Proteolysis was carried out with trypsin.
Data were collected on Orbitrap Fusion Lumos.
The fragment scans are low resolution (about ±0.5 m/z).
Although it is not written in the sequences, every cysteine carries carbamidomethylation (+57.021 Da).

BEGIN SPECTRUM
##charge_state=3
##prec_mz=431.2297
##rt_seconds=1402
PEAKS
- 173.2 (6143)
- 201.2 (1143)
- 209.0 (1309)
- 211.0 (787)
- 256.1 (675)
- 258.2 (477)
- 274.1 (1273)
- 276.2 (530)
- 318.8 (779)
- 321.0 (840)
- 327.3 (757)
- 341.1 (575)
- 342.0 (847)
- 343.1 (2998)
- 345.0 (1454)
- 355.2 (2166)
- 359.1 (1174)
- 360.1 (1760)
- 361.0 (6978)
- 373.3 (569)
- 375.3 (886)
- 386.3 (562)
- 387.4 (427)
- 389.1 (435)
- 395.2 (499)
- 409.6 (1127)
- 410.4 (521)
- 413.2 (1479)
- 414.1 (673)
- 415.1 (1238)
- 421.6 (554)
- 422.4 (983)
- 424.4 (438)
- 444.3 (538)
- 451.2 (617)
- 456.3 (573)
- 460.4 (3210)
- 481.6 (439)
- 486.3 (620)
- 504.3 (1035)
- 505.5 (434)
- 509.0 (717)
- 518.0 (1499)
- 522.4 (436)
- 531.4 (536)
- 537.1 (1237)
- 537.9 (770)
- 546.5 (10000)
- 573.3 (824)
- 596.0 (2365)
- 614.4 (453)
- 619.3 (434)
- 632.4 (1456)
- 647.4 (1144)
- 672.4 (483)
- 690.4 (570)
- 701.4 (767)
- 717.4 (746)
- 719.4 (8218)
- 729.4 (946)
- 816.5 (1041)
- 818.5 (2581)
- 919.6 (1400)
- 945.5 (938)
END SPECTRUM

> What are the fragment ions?
173.2: a2
201.2: b2
276.2: y2
355.2: b4-H2O
360.1: y6^2
373.3: b4
375.3: y3
409.6: y7^2
456.3: b5-H2O
460.4: y8^2
486.3: y4-H2O
504.3: y4
518.0: y9^2
546.5: y10^2
573.3: b6 or b11^2
596.0: y11^2
614.4: y5-H2O
632.4: y5
701.4: y6-H2O
719.4: y6
818.5: y7
919.6: y8

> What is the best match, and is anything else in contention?
1) TVGDTVSKEVEK, 0.99

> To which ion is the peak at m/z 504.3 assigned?
The ion y4 accounts for m/z 504.3: the last 4 residues (EVEK), charge 1+.

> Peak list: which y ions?
y2, y3, y4, y5, y6, y7, y8, y9, y10 and y11.

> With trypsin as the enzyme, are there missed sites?
Cleavage did not occur after K8; the total is 1.